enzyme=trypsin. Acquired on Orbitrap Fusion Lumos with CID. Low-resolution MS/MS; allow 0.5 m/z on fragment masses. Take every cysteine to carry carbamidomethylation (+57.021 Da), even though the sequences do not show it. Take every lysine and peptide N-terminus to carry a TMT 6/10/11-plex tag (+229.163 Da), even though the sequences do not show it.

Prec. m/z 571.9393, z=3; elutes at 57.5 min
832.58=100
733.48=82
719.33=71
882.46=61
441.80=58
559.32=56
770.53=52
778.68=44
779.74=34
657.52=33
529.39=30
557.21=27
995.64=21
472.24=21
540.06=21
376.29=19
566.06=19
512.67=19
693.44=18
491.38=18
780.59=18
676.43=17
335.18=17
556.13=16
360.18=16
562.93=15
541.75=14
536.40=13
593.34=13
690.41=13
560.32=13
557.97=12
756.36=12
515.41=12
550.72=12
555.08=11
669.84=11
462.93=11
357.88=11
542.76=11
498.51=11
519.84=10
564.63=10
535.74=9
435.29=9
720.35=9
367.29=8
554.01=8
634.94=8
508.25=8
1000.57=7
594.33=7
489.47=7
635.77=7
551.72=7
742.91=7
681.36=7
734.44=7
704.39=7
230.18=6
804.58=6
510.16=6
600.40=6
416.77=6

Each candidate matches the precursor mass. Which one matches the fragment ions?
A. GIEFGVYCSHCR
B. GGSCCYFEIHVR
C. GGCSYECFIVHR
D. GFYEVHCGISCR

Best fit: A

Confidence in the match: almost certain, 99%
Identified fragments: 335.18 -> y2 +CR, 472.24 -> y3 +H, 559.32 -> y4 +S, 719.33 -> y5 +C, 360.18 -> y5(2+), 882.46 -> y6 +Y, 441.80 -> y6(2+), 491.38 -> y7(2+) +V, 519.84 -> y8(2+) +G, 593.34 -> y9(2+) +F, 529.39 -> b3 +GIE, 676.43 -> b4 +F, 733.48 -> b5 +G, 832.58 -> b6 +V, 416.77 -> b6(2+), 995.64 -> b7 +Y, 498.51 -> b7(2+), 690.41 -> b10(2+) +CSH, 770.53 -> b11(2+) +C, 489.47 -> b7-18(2+), 681.36 -> b10-18(2+), 566.06 -> precursor-18(3+), 560.32 -> y4 iso1, 720.35 -> y5 iso1, 734.44 -> b5 iso1